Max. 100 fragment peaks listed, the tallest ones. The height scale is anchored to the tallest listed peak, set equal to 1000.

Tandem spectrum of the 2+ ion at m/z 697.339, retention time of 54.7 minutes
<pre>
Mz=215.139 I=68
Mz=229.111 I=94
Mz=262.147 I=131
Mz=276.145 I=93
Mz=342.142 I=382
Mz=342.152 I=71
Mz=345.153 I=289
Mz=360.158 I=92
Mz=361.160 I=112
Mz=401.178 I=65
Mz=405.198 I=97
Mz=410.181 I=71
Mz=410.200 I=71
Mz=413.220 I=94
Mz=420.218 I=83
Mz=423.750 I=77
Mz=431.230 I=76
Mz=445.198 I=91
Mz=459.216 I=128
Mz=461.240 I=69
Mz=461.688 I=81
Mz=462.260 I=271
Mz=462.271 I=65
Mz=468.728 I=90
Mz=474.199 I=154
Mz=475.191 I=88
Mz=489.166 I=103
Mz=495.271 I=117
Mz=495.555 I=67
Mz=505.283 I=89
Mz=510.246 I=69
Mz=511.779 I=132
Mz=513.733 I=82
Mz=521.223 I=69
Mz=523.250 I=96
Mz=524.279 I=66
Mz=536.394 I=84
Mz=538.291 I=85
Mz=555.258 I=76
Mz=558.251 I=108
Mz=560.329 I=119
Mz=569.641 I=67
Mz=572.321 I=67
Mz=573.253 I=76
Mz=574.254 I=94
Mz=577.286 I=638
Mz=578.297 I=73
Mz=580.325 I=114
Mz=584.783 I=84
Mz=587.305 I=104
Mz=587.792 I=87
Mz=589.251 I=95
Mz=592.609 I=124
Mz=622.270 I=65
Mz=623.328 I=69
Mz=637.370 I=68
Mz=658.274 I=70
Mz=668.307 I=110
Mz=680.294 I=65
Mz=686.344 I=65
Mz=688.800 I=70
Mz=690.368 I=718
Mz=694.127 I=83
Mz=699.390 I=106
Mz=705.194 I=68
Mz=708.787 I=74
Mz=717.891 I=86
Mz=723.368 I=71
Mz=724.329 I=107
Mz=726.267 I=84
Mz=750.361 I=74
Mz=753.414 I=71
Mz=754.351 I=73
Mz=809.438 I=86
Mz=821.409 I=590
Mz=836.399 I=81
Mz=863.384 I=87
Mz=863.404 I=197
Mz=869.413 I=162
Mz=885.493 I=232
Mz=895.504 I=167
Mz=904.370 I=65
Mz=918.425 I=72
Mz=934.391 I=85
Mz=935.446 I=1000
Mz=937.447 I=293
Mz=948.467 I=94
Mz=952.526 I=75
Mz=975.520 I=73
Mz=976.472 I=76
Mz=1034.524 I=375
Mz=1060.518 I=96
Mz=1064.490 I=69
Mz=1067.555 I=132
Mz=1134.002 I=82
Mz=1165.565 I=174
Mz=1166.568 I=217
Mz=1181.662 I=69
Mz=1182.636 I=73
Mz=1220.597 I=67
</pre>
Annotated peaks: 262.15 -> y2, 462.27 -> y4, 577.29 -> y5, 690.37 -> y6, 821.41 -> y7, 935.45 -> y8, 1034.52 -> y9, 1165.57 -> y10, 229.11 -> b2, 360.16 -> b3, 459.22 -> b4, 573.25 -> b5, 918.43 -> y8-NH3, 342.15 -> b3-H2O, 555.26 -> b5-H2O, 431.23 -> a4, 345.15 -> int. MVN, 474.20 -> int. NMLN(deam), 1166.57 -> y10 M+1
Hits:
  EVMVNMLN(deam)SLSR (prob. 99%)
Intensity explained: 39%
Bonds covered: 8 of 11
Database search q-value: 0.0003
Measured neutral mass: 1392.663 Da
Stretches of unproven order: E1-V2, S9-L10, S11-R12

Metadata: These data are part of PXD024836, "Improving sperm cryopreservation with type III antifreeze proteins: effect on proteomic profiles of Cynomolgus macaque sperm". Sample conditions: organism: Macaca fascicularis; material: sperm. The proteins underwent trypsin digestion. The spectra were recorded on timsTOF Pro.